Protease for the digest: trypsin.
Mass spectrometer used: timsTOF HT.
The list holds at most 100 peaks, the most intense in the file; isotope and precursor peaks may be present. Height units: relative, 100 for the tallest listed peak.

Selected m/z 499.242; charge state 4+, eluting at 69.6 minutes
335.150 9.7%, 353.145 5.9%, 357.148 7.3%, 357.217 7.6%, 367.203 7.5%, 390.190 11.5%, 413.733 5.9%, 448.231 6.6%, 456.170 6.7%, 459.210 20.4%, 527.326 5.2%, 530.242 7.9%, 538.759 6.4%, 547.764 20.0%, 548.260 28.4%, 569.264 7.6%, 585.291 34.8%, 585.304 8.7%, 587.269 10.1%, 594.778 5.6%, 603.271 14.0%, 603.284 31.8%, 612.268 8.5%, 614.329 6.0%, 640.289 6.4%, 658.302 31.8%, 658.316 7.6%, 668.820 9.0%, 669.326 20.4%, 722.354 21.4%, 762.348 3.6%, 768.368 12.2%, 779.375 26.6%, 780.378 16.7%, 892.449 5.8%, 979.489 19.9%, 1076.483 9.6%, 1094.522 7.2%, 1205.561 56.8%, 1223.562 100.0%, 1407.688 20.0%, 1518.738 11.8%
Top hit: SELEQAIEDSLGHHIC[Carbamidomethyl]R (prob. 0.99)
Molecular formula: C82H132N26O30S
Calculated mass: 1992.9323 Da
Matched intensity: 73%
Backbone bonds with an ion: 12 of 16
Measured neutral mass: 1992.939 Da
Annotated peaks: y2 +C[Carbamidomethyl]R 335.150; y3 +I 448.231; y4 +H 585.291; y5 +H 722.354; y6 +G 779.375; y6(2+) 390.190; y7 +L 892.449; y8 +S 979.489; y9 +D 1094.522; y9(2+) 547.764; y10 +E 1223.562; y11(2+) +I 668.820; y12 +A 1407.688; y13(2+) +Q 768.368; b4 459.210; b5 +Q 587.269; b6 +A 658.302; y6-NH3 762.348; y9-H2O(2+) 538.759; y10-H2O 1205.561; y10-H2O(2+) 603.271; y13-NH3 1518.738; b5-H2O 569.264; b6-H2O 640.289; y6 M+1 780.378